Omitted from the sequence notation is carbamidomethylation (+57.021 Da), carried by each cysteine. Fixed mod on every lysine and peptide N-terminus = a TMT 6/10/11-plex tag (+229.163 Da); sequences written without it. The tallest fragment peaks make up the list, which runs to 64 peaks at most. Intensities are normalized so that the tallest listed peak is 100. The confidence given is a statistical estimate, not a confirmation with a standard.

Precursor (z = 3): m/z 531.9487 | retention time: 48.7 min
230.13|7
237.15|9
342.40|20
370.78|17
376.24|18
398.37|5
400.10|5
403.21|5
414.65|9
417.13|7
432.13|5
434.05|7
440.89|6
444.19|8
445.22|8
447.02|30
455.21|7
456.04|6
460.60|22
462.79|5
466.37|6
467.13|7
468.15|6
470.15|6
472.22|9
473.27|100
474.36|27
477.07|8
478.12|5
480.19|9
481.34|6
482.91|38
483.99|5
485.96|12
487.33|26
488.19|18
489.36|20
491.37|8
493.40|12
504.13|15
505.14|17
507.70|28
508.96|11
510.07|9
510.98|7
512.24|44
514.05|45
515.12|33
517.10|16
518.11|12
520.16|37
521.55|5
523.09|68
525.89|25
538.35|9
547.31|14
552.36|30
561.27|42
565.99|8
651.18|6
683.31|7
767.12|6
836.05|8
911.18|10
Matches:
- DST(ph)PGSGPLPK (85%)
- DSTPGS(ph)GPLPK (5%)
Modifications: phosphorylation on T3; Molecular formula: C61[13C]8H115N14[15N]2O24P; Monoisotopic mass: 1592.8217 Da; Intensity explained: 35%; Cleavages seen: 8 of 10; Taxon: Mus musculus
Assigned peaks (first sequence):
237.15	y2++
342.40	y4++
370.78	y5++
376.24	y1
414.65	y6++
432.13	b2
473.27	y2
474.36	y2 isotope
491.37	y8++
505.14	b8++
512.24	b9-H3PO4++
552.36	b9-H2O++
561.27	b9++
767.12	b5
911.18	b7

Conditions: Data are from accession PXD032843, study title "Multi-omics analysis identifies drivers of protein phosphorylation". The sample was taken from Mus musculus. Sample details: strain: Collaborative Cross strains (mixed in multiplex); material: liver; treatment: fasted 6 hours; extract: Fe-NTA phosphopeptide enrichment; multiplexed samples: male and female mice of 58 Collaborative Cross strains plus pooled reference. Proteins were subjected to digestion with trypsin. Fragmentation was carried out by CID. Fragment m/z values are accurate only to about 0.5.